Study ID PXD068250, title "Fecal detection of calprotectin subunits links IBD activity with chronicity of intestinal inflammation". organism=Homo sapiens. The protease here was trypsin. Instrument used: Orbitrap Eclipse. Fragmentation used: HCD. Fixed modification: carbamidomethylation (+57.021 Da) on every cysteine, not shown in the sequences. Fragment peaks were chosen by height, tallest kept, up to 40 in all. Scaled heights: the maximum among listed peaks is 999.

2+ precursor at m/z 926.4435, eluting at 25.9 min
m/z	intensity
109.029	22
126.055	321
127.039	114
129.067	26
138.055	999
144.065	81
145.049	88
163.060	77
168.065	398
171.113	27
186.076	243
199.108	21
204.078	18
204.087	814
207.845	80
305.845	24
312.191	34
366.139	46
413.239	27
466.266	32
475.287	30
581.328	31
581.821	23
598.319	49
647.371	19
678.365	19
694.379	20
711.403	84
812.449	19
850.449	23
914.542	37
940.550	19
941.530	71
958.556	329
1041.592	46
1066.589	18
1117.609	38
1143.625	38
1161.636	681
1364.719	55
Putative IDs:
1. TPLTAN[Glycan:HexNAc2Hex3]ITK isolated at M+1 - highly likely
Molecular formula: C76H131N13O39 | Calculated monoisotopic mass: 1849.8667 Da | Share of listed intensity explained: 78% | Backbone bonds with an ion: 7 of 8 | Measured neutral mass: 1850.872 Da (M+1 peak)
Ion assignments: 138.06 HexNAc fragment; 144.07 HexNAc fragment; 168.07 HexNAc-2H2O; 171.11 a2; 186.08 HexNAc-H2O; 199.11 b2; 204.09 HexNAc; 312.19 b3; 366.14 HexHexNAc; 413.24 b4; 466.27 b5-H2O; 475.29 y4; 598.32 b6; 647.37 y6; 694.38 b7-NH3; 711.40 b7; 812.45 b8; 958.56 Y0; 1161.64 Y1; 1364.72 Y2